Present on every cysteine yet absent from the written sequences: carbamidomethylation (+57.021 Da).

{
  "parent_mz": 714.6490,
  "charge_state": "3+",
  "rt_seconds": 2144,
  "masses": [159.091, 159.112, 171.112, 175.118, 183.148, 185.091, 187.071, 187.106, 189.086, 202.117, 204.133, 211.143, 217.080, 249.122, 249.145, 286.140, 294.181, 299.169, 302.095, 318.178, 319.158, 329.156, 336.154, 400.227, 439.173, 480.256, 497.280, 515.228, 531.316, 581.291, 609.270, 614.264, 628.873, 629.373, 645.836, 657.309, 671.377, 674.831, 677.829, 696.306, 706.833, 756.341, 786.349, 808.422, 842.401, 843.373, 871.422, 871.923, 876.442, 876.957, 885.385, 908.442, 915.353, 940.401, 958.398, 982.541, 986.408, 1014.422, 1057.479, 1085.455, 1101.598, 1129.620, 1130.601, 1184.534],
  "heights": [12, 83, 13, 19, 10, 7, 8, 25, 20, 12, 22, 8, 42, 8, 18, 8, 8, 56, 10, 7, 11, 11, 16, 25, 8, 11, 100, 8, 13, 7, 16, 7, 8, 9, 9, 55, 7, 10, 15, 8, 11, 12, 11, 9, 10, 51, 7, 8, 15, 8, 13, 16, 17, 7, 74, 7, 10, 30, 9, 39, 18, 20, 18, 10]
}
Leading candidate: AVDWHFEEAVDGECPPQR, very strong, 99%
Monoisotopic mass: 2140.9273 Da
Error: -1.0 ppm
Matched intensity: 49%
Bond coverage: 14 of 17
Source protein: Multifunctional protein CAD (CAD, P27708)
Protein positions: 1361-1378
Precursor neutral mass: 2140.925 Da
Peak labels: 159.091 -> imm. W; 171.112 -> b2; 175.118 -> y1; 187.071 -> int(GE); 249.145 -> y4++; 286.140 -> b3; 302.095 -> int(DGE); 329.156 -> y5++; 400.227 -> y3; 480.256 -> y4-NH3; 497.280 -> y4; 609.270 -> b5; 657.309 -> y5; 756.341 -> b6; 786.349 -> y6; 843.373 -> y7; 885.385 -> b7; 940.401 -> y8-H2O; 958.398 -> y8; 986.408 -> y16++; 1014.422 -> b8; 1057.479 -> y9; 1085.455 -> b9; 1184.534 -> b10

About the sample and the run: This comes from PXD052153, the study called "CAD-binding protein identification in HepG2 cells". The sample was prepared from Homo sapiens. The sample: strain: HepG2; material: cell lysate; genotype: stable expression of FLAG-tagged CAD; treatment: pull-down with bait FLAG-CAD; extract: anti-FLAG M2 affinity purification, on-bead tryptic digest. Enzymatic digestion was performed using trypsin. The instrument in this experiment was Q Exactive; ions were fragmented by HCD.